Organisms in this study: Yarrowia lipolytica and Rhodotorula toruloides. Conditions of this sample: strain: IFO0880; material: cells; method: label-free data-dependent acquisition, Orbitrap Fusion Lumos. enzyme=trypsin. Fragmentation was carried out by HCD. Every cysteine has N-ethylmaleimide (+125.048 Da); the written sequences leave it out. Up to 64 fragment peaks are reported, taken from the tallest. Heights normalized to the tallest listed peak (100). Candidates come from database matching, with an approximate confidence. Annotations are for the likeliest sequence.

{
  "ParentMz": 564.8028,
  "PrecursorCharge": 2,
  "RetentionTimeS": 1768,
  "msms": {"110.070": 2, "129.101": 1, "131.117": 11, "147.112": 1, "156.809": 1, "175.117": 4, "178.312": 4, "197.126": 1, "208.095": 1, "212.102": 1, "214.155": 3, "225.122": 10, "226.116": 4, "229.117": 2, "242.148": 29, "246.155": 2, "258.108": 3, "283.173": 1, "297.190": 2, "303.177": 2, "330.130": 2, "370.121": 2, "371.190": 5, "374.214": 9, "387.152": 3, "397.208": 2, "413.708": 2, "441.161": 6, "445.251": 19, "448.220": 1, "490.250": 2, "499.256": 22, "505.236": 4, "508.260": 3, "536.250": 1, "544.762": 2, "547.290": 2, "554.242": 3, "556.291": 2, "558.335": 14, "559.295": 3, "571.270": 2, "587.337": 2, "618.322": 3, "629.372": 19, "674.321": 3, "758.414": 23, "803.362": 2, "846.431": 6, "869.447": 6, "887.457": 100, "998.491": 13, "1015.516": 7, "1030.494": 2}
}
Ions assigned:
y1	175.117
a2	214.155
b2-NH3	225.122
b2	242.148
internal QE	258.108
y2	303.177
internal EEA	330.130
b3	371.190
y3	374.214
internal QEE	387.152
y4	445.251
y9-H2O^2	499.256
y9^2	508.260
b5-NH3	554.242
prec-NH3^2	556.291
y5	558.335
b5	571.270
y6	629.372
y7	758.414
y8-H2O	869.447
y8	887.457
y9-NH3	998.491
y9	1015.516
What it could be:
* IQEEALAAQR [0.99]
Mass error: -2.2 ppm | Matched intensity: 79% | Backbone bonds with an ion: 9 of 9 | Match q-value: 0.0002